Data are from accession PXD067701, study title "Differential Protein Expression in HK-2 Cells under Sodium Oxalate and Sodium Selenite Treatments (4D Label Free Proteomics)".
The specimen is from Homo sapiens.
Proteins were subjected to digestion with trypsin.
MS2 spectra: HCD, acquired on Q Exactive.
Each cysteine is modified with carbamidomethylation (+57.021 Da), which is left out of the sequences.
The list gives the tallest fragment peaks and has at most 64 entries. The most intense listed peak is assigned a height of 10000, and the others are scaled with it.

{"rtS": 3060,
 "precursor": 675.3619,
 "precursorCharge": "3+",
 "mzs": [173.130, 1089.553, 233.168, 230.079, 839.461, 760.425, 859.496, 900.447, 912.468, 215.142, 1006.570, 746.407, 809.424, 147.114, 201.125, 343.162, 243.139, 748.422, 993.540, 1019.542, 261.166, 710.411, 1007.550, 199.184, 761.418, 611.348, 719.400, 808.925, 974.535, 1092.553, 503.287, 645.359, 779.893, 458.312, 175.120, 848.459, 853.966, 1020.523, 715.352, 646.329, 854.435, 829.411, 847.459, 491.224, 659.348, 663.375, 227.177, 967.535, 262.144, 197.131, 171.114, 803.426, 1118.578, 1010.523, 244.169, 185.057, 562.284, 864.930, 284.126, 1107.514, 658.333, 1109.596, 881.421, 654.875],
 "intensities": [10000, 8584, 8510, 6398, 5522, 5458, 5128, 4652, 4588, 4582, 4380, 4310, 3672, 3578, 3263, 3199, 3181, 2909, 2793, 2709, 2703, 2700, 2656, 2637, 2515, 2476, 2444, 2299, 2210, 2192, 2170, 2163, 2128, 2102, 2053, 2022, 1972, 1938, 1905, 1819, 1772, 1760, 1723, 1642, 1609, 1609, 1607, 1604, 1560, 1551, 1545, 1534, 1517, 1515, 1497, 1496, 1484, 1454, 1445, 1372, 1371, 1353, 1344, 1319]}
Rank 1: TVGATVEFTVGDKPVSNFR (confidence 0.90)
Mods: none
Cleavages seen: 5 of 18
Protein match: Protein unc-119 homolog B (UNC119B, A6NIH7)
Protein positions: 153-171
Neutral mass: 2023.064 Da
Stretches of unproven order: T1-V2, G3-E7, F8-T9, G11-F18
Labelled peaks:
| m/z | ion |
|---|---|
| 173.13 | a2 |
| 912.47 | y17++ |
| 201.13 | b2 |
| 1019.54 | y9 |
| 175.12 | y1 |
| 1118.58 | y10 |
| 658.33 | b7 |